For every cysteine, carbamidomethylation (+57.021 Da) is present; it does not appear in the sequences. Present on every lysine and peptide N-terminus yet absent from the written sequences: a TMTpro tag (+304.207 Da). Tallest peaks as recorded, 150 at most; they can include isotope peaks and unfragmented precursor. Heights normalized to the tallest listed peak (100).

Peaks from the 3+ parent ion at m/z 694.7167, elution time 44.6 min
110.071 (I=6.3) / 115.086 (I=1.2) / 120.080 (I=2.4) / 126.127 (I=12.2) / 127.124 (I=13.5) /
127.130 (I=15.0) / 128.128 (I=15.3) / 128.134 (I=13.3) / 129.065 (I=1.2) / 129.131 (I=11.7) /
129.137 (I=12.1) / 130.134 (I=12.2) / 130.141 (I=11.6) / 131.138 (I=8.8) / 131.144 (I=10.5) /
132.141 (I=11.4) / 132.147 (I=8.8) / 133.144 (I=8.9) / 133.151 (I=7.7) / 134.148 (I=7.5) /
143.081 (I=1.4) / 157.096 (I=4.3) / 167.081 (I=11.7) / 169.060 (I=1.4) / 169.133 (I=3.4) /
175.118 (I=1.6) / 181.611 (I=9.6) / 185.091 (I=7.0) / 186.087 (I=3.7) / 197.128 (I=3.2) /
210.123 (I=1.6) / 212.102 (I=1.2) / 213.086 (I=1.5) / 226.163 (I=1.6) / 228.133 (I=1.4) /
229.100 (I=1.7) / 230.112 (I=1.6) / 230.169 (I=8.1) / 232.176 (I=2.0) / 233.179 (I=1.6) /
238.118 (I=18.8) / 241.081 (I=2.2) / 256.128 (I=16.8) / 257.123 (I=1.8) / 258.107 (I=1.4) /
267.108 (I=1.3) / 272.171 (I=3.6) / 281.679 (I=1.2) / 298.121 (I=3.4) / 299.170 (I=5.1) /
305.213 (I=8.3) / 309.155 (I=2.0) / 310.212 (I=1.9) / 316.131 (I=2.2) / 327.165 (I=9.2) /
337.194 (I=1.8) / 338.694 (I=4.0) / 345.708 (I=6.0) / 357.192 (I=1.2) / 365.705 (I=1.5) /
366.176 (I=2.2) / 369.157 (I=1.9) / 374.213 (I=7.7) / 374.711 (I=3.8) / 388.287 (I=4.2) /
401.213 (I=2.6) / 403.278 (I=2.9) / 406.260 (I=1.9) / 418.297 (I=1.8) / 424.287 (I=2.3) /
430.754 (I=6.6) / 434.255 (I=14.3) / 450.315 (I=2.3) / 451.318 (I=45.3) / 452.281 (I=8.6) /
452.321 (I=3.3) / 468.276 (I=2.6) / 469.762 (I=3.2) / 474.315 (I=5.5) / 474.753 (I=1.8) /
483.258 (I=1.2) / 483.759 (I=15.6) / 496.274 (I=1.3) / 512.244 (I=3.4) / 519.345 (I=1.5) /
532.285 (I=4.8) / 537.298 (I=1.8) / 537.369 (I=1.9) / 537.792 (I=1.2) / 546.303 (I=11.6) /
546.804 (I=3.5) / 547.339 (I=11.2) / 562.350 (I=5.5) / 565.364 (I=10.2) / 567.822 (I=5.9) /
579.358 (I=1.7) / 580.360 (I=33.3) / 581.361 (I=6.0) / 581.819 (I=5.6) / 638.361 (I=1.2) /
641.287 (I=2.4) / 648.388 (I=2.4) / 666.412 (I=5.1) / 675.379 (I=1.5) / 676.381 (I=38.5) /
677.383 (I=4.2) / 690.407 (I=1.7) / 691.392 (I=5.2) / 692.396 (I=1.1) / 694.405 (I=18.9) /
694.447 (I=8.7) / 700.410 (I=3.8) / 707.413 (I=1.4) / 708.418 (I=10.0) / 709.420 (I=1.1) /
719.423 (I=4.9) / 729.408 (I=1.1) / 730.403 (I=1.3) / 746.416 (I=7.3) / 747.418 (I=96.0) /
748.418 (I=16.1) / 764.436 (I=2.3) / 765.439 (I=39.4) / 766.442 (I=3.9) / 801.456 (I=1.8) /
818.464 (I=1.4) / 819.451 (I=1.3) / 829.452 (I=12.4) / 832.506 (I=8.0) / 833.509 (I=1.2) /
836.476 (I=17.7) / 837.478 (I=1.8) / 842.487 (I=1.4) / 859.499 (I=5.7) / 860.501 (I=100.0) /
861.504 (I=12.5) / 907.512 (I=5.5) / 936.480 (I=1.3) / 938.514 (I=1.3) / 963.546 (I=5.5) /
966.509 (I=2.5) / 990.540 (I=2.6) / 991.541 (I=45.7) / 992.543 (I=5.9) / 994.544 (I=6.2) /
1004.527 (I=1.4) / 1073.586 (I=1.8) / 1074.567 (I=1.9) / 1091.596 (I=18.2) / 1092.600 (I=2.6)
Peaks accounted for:
y1: 451.318
y1 2+: 226.163
y2: 580.360
y3: 708.418
y4: 765.439
y5: 836.476
y6: 907.512
y7: 994.544
y8: 1091.596
y8 2+: 546.303
b1: 434.255
b2: 547.339
b3: 676.381
b4: 747.418
b5: 860.501
b6: 991.541
y2-H2O: 562.350
y2-H2O 2+: 281.679
y3-H2O: 690.407
y3-NH3: 691.392
y3-H2O 2+: 345.708
y5-H2O: 818.464
y5-NH3: 819.451
y8-H2O: 1073.586
y8-NH3: 1074.567
y8-H2O 2+: 537.298
y8-NH3 2+: 537.792
b4-H2O: 729.408
b5-H2O: 842.487
a1: 406.260
a2: 519.345
a3: 648.388
a4: 719.423
a5: 832.506
a6: 963.546
internal AA-CO: 115.086
internal AG: 129.065
internal AA: 143.081
internal PS-CO: 157.096
internal PS-H2O: 167.081
internal PS: 185.091
internal GQ: 186.087
internal SAA-H2O: 212.102
internal MP: 229.100
internal SAA: 230.112
internal PSA-H2O: 238.118
internal PSA: 256.128
internal AGQ: 257.123
internal QE: 258.107
internal MPS-H2O: 298.121
internal MPS: 316.131
internal PSAA: 327.165
internal PSAAGQ: 512.244
cleaved tag: 305.213
reporter: 126.127
reporter: 127.124
reporter: 127.130
reporter: 128.128
reporter: 128.134
reporter: 129.131
reporter: 129.137
reporter: 130.134
reporter: 130.141
reporter: 131.138
reporter: 131.144
reporter: 132.141
reporter: 132.147
reporter: 133.144
reporter: 133.151
reporter: 134.148
y1 M+1: 452.321
y8 2+ M+1: 546.804
y2 M+1: 581.361
b3 M+1: 677.383
y3-NH3 M+1: 692.396
y3 M+1: 709.420
b4 M+1: 748.418
y4 M+1: 766.442
a5 M+1: 833.509
y5 M+1: 837.478
b5 M+1: 861.504
b6 M+1: 992.543
y8 M+1: 1092.600
Candidate sequences:
- ELEALMPSAAGQEK (near certain)
PTMs: only the fixed ones
Calculated monoisotopic mass: 2081.1324 Da
Error: -2.0 ppm
Explained intensity: 77%
Bond coverage: 13 of 13
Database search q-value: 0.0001
Protein: ATP-dependent RNA helicase DHX8 (DHX8, Q14562)
Measured neutral mass: 2081.128 Da
Order not fixed by the main ion series: none

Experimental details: Organism: Homo sapiens. The study asks why Merkel cell carcinoma cells are sensitive to PRMT5 inhibition. Cells were treated with a PRMT5 inhibitor for 4, 8 or 12 days and profiled by multiplexed TMT proteomics, alongside CRISPR screening and transcriptome analysis of detained intron splicing. Sample details: material: Merkel cell carcinoma cells. The proteins had been digested by trypsin. Spectra were acquired by HCD fragmentation; the instrument was Orbitrap Eclipse.